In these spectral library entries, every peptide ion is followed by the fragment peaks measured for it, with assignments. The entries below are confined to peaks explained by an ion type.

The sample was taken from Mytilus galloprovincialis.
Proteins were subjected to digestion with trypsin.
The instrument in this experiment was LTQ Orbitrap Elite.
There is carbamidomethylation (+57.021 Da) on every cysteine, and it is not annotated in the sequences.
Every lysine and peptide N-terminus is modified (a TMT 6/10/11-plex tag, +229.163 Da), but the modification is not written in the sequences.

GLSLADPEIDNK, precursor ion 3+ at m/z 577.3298
199.11:0.11 = internal PE-28
227.10:0.11 = internal PE
230.17:0.23 = cleaved tag
287.19:0.05 = b1
376.28:0.11 = y1
400.28:0.04 = b2
469.30:0.08 = b3-18
487.31:0.29 = b3
490.32:0.27 = y2
572.40:0.09 = a4
600.39:0.28 = b4
605.35:0.39 = y3
643.43:0.04 = a5
671.43:0.14 = b5
718.43:0.19 = y4
786.46:1.00 = b6
829.46:0.04 = y5-18
847.47:0.04 = y5
944.52:0.06 = y6
1012.55:0.15 = b8
How sure: 0.99

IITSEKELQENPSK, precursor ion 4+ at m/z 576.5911
102.05:0.18 = imm. E
230.17:1.00 = cleaved tag
343.25:0.24 = b1
376.28:0.65 = y1
456.34:0.12 = b2
463.31:0.63 = y2
557.39:0.09 = b3
560.36:0.88 = y3
657.38:0.18 = y4-17
803.45:0.11 = y5
1259.76:0.17 = b7
How sure: 0.99

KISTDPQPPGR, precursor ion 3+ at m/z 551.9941
175.12:0.11 = y1
230.17:0.58 = cleaved tag
312.17:0.07 = y3-17
329.19:0.04 = y3
409.22:0.22 = y4-17
426.25:0.25 = y4
651.36:1.00 = y6
954.46:0.04 = y9
1003.61:0.23 = b5
1067.55:0.04 = y10
How sure: 0.99